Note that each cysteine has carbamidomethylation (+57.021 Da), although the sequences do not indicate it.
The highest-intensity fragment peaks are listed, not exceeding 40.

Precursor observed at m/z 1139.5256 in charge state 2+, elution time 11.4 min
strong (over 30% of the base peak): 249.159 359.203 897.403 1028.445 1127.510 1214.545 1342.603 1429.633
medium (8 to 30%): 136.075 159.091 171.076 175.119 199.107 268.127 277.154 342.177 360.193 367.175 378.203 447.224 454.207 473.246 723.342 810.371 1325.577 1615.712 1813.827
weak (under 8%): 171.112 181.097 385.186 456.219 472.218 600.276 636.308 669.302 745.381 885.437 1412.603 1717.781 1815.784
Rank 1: LYTSPTWSQSVMSSSYNPSR
Est. probability: 0.99
Other candidates: n/a
Modified residues: none | Formula: C99H148N26O34S | Monoisotopic mass: 2277.0372 Da | Precursor mass error: -0.2 ppm | Bond coverage: 16 of 19
Labelled peaks: 136.075 imm Y, 159.091 imm W, 171.112 int(PT-CO), 175.119 y1, 181.097 int(PT-H2O), 199.107 int(PT), 249.159 a2, 277.154 b2, 342.177 y3-NH3, 359.203 y3, 360.193 b3-H2O, 367.175 int(PTW-H2O), 378.203 b3, 385.186 int(PTW), 447.224 b4-H2O, 456.219 y4-NH3, 472.218 int(SPTW), 473.246 y4, 600.276 int(PTWSQ), 636.308 y5, 723.342 y6, 810.371 y7, 897.403 y8, 1028.445 y9, 1127.510 y10, 1214.545 y11, 1325.577 y12-NH3, 1342.603 y12, 1412.603 y13-NH3, 1429.633 y13, 1615.712 y14, 1813.827 y16

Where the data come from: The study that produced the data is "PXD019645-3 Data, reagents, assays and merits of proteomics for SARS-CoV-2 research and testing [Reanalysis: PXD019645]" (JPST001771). Recorded for this sample: material: cells. The proteins were cleaved with trypsin. The mass spectrometer was Orbitrap Fusion Lumos.